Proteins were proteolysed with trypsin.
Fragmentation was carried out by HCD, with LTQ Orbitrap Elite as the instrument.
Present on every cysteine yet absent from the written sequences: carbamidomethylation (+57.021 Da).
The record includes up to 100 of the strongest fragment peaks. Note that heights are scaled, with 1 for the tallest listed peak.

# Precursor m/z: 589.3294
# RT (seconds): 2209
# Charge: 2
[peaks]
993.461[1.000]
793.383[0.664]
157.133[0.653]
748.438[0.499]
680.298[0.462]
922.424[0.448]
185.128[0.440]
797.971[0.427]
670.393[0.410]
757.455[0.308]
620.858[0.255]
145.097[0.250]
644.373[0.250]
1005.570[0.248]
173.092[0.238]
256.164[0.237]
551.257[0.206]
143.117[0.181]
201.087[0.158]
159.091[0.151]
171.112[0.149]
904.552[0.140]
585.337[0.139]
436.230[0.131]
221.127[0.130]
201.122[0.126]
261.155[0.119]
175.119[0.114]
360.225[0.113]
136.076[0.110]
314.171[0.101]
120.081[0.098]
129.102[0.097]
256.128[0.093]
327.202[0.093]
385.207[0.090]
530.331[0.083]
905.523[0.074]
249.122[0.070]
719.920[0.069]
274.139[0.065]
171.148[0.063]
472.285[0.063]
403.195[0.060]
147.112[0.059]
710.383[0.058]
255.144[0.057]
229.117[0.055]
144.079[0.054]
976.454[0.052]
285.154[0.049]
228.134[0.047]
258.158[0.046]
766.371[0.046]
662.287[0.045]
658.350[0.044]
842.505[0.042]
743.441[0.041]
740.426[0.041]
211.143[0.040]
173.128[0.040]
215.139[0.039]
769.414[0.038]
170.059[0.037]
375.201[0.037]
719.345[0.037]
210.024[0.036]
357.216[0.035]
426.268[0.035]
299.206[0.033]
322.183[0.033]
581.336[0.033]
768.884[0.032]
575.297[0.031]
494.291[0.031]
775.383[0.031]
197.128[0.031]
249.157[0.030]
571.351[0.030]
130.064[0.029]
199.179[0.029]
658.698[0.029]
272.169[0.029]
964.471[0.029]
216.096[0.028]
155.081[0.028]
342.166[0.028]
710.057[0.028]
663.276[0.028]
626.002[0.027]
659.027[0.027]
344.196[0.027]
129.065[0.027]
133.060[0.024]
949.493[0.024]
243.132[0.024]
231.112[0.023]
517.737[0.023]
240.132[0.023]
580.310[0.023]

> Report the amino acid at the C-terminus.
Lysine (K).

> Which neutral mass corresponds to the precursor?
The value is 1176.644 Da, the product of (m/z − 1.00728) and 2.

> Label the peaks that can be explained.
y1 +K 147.112
y2 +N 261.155
y3 +V 360.225
y5 +GI 530.331
y6 +N 644.373
y7 +I 757.455
y9 +TF 1005.570
b2 +TA 173.092
b3 +T 274.139
y1-H2O 129.102
y7-NH3 740.426
b2-H2O 155.081
b3-H2O 256.128
b4-H2O 403.195
a2 145.097
immonium F 120.081

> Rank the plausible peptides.
#1 TATFINGIVNK	confident, 99%
Likely co-fragmented peptide: ALAELEDNFR/2 at m/z 589.29, with y1 175.119, b2 185.128, b3 256.164, b4 385.207, y3 436.230, y4 551.257, y5 680.298, y6 793.383, y7 922.424, y8 993.461